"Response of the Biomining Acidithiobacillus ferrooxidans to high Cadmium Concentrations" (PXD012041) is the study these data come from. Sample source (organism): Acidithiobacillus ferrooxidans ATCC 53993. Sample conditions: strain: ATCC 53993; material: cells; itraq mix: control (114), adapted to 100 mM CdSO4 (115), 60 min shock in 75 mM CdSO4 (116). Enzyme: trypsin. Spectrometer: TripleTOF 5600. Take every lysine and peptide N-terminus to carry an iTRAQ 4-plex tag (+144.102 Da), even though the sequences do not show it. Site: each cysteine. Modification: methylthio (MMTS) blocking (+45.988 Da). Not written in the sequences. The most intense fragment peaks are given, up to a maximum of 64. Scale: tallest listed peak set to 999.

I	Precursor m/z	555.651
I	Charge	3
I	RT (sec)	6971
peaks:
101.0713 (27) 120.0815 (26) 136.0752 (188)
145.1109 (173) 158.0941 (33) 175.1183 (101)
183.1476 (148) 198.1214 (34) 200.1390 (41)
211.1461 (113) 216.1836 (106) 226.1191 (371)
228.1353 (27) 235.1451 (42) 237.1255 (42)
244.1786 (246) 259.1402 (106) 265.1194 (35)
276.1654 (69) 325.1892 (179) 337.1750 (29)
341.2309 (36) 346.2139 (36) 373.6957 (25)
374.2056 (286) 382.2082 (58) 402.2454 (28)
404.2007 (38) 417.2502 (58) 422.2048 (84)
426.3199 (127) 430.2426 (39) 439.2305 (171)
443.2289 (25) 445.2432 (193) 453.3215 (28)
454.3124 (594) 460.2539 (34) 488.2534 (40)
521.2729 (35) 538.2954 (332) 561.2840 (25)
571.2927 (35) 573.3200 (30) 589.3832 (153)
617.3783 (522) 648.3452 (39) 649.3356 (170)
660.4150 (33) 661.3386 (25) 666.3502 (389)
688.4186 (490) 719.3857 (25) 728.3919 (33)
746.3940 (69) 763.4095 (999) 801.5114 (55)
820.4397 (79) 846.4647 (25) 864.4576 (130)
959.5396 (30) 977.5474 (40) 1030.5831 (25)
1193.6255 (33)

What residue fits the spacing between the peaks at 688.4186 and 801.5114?
Here the gap is 113.0928, a match for leucine or isoleucine (L/I) with its residue mass of 113.0841.

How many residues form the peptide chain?
13 amino acid residues.

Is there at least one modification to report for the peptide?
Modifications to report: none.

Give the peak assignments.
175.1183 (y1+), 276.1654 (y2+), 439.2305 (y3+), 538.2954 (y4+), 666.3502 (y5+), 763.4095 (y6+), 382.2082 (y6++), 864.4576 (y7+), 977.5474 (y8+), 244.1786 (b1+), 341.2309 (b2+), 454.3124 (b3+), 617.3783 (b4+), 688.4186 (b5+), 801.5114 (b6+), 158.0941 (y1-NH3+), 259.1402 (y2-NH3+), 422.2048 (y3-NH3+), 521.2729 (y4-NH3+), 648.3452 (y5-H2O+), 649.3356 (y5-NH3+), 746.3940 (y6-NH3+), 373.6957 (y6-NH3++), 959.5396 (y8-H2O+), 1030.5831 (y9-H2O+), 1193.6255 (y10-H2O+), 216.1836 (a1+), 426.3199 (a3+), 589.3832 (a4+), 183.1476 (int(PI-CO)), 200.1390 (int(QV-CO)), 211.1461 (int(PI)), 226.1191 (int(PQ)), 228.1353 (int(QV)), 237.1255 (int(YT-CO)), 265.1194 (int(YT)), 325.1892 (int(PQV)), 374.2056 (int(PIY)), 445.2432 (int(PIYA)), 488.2534 (int(PQVY)), 101.0713 (Imm-Q), 136.0752 (Imm-Y), 145.1109 (tag ion)

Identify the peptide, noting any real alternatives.
VPIYALTPQVYTR
Reliability: 99%
Alternative assignments: -

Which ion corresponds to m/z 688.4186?
It is b5+ at m/z 688.4186: the first 5 residues (VPIYA), charge 1+.

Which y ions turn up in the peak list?
y1, y2, y3, y4, y5, y6, y7 and y8.

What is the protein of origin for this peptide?
Pyruvate kinase (pyk, A0A2W1K120), residues 393 to 405; it is shared, with other genes numbering 1.